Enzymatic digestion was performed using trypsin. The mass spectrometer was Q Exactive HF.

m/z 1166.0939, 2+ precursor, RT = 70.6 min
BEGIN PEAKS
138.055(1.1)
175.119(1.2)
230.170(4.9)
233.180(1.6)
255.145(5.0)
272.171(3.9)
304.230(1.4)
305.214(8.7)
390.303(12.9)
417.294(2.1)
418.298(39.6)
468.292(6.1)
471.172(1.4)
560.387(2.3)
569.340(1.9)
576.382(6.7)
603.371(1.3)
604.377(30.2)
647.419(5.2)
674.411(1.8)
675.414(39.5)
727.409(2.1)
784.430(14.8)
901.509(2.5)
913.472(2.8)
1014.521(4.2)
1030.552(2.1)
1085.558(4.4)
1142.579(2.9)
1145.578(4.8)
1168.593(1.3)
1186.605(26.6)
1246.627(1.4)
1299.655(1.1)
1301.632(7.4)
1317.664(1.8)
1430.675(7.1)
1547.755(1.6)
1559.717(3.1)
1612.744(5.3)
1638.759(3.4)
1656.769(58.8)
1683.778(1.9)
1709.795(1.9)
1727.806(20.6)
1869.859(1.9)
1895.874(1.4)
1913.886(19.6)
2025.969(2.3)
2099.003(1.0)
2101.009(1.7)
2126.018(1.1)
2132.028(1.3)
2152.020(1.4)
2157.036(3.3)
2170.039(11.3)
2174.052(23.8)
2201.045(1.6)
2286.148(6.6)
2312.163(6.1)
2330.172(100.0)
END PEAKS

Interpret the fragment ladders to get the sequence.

The neutral mass calculated from the precursor m/z 1166.0939 and charge 2+ is 2330.173 Da.

y series from the C-terminal end, starting value H2O + H+ (19.018):
y1 175.119: +156.101 = R
y2 272.171: +97.052 = P
y4 468.292: +196.121 = a gap (could be P + V, in either order)
y5 569.340: +101.048 = T
y7 727.409: +158.069 = a gap (could be A + S, or G + T, in either order)
y8 784.430: +57.021 = G
y9 913.472: +129.042 = E
y10 1014.521: +101.049 = T
y11 1085.558: +71.037 = A
y12 1186.605: +101.047 = T
y13 1301.632: +115.027 = D
y14 1430.675: +129.043 = E
y15 1559.717: +129.042 = E
y16 1656.769: +97.052 = P
y17 1727.806: +71.037 = A
y18 1913.886: +186.080 = W
Final y -> MH+: 417.29 = L/I with the terminal +304.21

b-ion series, N-terminus onward, starting at 1.007 (a proton):
b1 418.298: +417.291 = L/I with the terminal +304.21
b2 604.377: +186.079 = W
b3 675.414: +71.037 = A
b5 901.509: +226.095 = a gap (could be E + P, in either order)
b6 1030.552: +129.043 = E
b7 1145.578: +115.026 = D
b8 1246.627: +101.049 = T
b9 1317.664: +71.037 = A
b11 1547.755: +230.091 = a gap (could be E + T, or M + V, in either order)

Putting the steps together: (+304.21)-LWAPEEDTATEG<158.069>T<196.121>PR. This is not a full sequence. L is written for L/I.

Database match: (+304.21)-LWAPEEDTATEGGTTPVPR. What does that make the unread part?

Gap 158.069 -> GT (158.069)
Gap 196.121 -> PV (196.121)
The whole peptide comes to 2330.171 Da, against 2330.173 measured.

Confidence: near certain, 99%
Interpreted peaks: {"175.119": "y1", "255.145": "y2-NH3", "272.171": "y2", "305.214": "tag ion", "390.303": "a1", "418.298": "b1", "468.292": "y4", "471.172": "internal PEED", "569.340": "y5", "576.382": "a2", "604.377": "b2", "647.419": "a3", "675.414": "b3", "727.409": "y7", "784.430": "y8", "901.509": "b5", "913.472": "y9", "1014.521": "y10", "1030.552": "b6", "1085.558": "y11", "1145.578": "b7", "1168.593": "y12-H2O", "1186.605": "y12", "1246.627": "b8", "1299.655": "b9-H2O", "1301.632": "y13", "1317.664": "b9", "1430.675": "y14", "1547.755": "b11", "1559.717": "y15", "1638.759": "y16-H2O", "1656.769": "y16", "1709.795": "y17-H2O", "1727.806": "y17", "1895.874": "y18-H2O", "1913.886": "y18"}